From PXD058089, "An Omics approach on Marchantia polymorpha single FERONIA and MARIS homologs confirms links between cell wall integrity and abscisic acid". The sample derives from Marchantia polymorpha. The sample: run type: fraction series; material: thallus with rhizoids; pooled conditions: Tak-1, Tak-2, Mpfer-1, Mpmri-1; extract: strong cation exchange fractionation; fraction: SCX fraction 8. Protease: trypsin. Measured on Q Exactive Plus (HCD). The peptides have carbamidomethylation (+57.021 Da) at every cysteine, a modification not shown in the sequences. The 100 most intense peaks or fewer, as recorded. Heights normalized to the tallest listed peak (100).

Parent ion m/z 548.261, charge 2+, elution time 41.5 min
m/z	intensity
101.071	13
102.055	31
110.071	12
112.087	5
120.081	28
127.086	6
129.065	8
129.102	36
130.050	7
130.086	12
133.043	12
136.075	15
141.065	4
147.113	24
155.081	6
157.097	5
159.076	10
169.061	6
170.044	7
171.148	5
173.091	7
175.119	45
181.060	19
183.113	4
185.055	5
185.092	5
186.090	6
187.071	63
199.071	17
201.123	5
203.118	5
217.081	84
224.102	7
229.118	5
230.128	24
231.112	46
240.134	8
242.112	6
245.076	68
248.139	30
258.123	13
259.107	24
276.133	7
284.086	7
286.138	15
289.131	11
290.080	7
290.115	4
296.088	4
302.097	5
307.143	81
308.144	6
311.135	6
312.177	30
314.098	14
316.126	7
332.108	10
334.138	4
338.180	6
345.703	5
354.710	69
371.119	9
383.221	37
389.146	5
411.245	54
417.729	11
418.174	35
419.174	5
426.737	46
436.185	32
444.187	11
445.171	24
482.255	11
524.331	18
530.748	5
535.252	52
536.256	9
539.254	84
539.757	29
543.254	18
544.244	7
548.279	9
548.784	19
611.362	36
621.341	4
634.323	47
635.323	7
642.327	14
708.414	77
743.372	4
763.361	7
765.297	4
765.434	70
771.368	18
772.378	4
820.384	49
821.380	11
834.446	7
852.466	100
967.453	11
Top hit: QFGEVVECK
ID confidence: 0.99
Modified residues: only the fixed ones; Molecular formula: C47H74N12O16S; Explained intensity: 40%; Backbone bonds with an ion: 8 of 8; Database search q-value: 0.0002
Assignments:
- 101.071: a1
- 102.055: imm E
- 120.081: imm F
- 129.102: y1-18
- 130.086: y1-17
- 133.043: imm C(cam)
- 147.113: y1
- 248.139: a2
- 258.123: b2-18
- 259.107: b2-17
- 276.133: b2
- 286.138: int(GEV)
- 289.131: y2-18
- 290.115: y2-17
- 307.143: y2
- 308.144: y2 13C
- 316.126: b3-17
- 334.138: int(FGE)
- 389.146: int(VEC)
- 418.174: y3-18
- 419.174: y3-18 13C
- 436.185: y3
- 444.187: b4-18
- 445.171: b4-17
- 535.252: y4
- 536.256: y4 13C
- 539.254: precursor-18(2+)
- 539.757: precursor-18(2+) 13C
- 543.254: b5-18
- 544.244: b5-17
- 634.323: y5
- 635.323: y5 13C
- 642.327: b6-18
- 763.361: y6
- 771.368: b7-18
- 772.378: b7-18 13C
- 820.384: y7
- 967.453: y8